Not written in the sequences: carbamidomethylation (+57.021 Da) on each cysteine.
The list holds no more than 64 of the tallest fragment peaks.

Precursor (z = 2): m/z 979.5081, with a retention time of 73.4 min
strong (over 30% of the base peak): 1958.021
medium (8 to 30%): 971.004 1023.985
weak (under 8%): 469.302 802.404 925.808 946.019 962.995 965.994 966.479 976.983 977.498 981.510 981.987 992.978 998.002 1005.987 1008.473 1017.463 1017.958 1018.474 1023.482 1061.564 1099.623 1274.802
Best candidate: LELANGPTTPEADEILFK
Match probability: 0.60
Other candidates: anything else (confidence 0.40)
Precursor neutral mass: 1957.002 Da
Peak assignments:
1958.021 parent
971.004 parent-NH3++
977.498 b10-NH3
1061.564 y9

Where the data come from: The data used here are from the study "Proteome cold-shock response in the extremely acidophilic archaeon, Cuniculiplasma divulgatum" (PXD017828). The sample originates from Cuniculiplasma divulgatum. Experimental condition: strain: S5 (JCM 30642T); material: cells; medium: modified DSMZ medium 88. Protease used: trypsin.